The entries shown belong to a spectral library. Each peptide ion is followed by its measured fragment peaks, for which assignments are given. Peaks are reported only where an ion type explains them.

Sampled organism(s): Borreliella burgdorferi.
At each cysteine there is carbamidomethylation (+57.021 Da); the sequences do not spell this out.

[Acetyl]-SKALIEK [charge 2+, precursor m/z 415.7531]
84.0447	8	Imm-E-H2O
84.0811	45	Imm-K-NH3
86.0967	23	Imm-L/I
101.1076	4	Imm-K
102.0553	12	a(1)+
129.1026	100	y(1)-H2O+
130.0866	20	y(1)-NH3+
147.1132	37	y(1)+
157.1339	5	internal AL-CO
185.1289	8	internal AL
200.1398	2	internal KA
215.1397	3	internal IE-CO
240.1348	27	b(2)-H2O+
243.1346	6	internal IE
258.1456	18	b(2)+
276.1561	18	y(2)+
298.2135	6	internal ALI
311.1723	17	b(3)-H2O+
329.1830	4	b(3)+
342.7189	3	y(6)-NH3++
351.2327	4	y(6)++
389.2406	25	y(3)+
406.7486	16	precursor-H2O++
424.2565	11	b(4)-H2O+
502.3248	10	y(4)+
537.3417	4	b(5)-H2O+
555.3514	3	b(5)+
573.3621	34	y(5)+
701.4567	2	y(6)+
Estimated probability: 99%

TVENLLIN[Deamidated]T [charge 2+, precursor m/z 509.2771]
84.0446	6	Imm-E-H2O
86.0966	86	Imm-L/I
102.0552	11	y(1)-H2O+
120.0657	26	y(1)+
173.1287	24	a(2)+
201.1236	13	b(2)+
217.0822	98	y(2)-H2O+
229.1187	12	internal VE
235.0927	100	y(2)+
330.1666	6	b(3)+
348.1772	21	y(3)+
642.3825	9	a(6)+
652.3672	37	b(6)-H2O+
670.3776	55	b(6)+
755.4666	22	a(7)+
765.4512	17	b(7)-H2O+
783.4617	42	b(7)+
Estimated probability: 99%

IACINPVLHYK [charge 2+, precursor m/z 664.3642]
110.0715	8	Imm-H
129.1025	15	y(1)-H2O+
130.0865	5	y(1)-NH3+
133.0433	45	Imm-C(cam)
136.0759	5	Imm-Y
147.1131	9	y(1)+
157.1338	21	a(2)+
185.1288	20	b(2)+
204.0805	4	internal AC-CO
228.1346	4	internal IN
232.0755	19	internal AC
246.1276	34	internal CI-CO
251.1507	5	internal LH
273.1356	3	internal HY-CO
274.1227	12	internal CI
301.1303	11	internal HY
310.1770	17	y(2)+
311.1730	6	internal NPV
317.1652	8	a(3)+
345.1600	58	b(3)+
378.7257	3	y(6)++
388.1657	13	internal CIN
414.2147	4	internal LHY
424.2563	6	internal INPV
447.2364	41	y(3)+
447.2723	10	internal PVLH
459.2031	5	internal ACIN
560.3202	24	y(4)+
607.8229	9	y(10)++
610.3358	9	internal PVLHY
659.3890	5	y(5)+
756.4417	100	y(6)+
853.4633	8	y(7)-NH3+
870.4846	86	y(7)+
983.5684	43	y(8)+
1126.5669	3	y(9)-NH3+
1143.5989	39	y(9)+
1214.6357	20	y(10)+
Estimated probability: 99%